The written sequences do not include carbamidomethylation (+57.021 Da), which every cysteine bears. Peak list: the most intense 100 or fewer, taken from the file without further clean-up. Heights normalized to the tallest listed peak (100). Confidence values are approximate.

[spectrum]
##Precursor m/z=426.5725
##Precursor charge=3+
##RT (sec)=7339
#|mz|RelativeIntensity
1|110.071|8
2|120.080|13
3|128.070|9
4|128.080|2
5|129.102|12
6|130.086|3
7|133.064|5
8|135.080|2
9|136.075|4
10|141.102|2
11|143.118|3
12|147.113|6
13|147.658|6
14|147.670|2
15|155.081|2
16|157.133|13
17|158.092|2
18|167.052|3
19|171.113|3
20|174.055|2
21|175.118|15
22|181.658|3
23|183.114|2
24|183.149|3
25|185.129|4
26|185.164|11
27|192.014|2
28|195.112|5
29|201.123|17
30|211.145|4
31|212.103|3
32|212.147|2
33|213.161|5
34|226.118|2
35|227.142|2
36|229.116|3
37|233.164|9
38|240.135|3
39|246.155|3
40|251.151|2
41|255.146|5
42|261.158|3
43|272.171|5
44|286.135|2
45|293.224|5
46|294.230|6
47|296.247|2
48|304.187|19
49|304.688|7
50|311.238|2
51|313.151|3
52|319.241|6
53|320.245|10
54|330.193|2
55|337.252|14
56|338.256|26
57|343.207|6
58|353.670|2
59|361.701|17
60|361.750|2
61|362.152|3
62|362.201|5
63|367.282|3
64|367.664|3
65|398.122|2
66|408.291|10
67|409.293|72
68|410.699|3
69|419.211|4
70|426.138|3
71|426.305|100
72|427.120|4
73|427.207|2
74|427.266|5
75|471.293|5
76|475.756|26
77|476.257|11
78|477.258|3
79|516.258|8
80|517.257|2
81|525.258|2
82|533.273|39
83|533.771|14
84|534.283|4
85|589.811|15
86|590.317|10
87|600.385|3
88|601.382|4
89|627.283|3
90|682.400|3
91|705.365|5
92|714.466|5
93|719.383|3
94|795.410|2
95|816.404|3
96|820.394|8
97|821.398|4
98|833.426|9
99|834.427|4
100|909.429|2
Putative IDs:
#1 AIFINSVW[Trp->Kynurenin]APR (confidence 0.75)
Neutral mass: 1276.696 Da
Identified fragments:
| m/z | ion |
|---|---|
| 120.08 | immonium F |
| 157.13 | a2 |
| 158.09 | y1-NH3 |
| 175.12 | y1 |
| 185.13 | b2 |
| 255.15 | y2-NH3 |
| 272.17 | y2 |
| 343.21 | y3 |
| 516.26 | y4-NH3 |
| 517.26 | y4-NH3 13C |
| 719.38 | y6 |
| 816.40 | y7-NH3 |
| 833.43 | y7 |
| 834.43 | y7 13C |

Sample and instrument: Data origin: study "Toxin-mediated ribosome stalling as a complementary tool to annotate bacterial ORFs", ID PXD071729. Material from Mycobacterium tuberculosis H37Rv was analysed. The protease here was trypsin. Instrument used: Orbitrap Eclipse.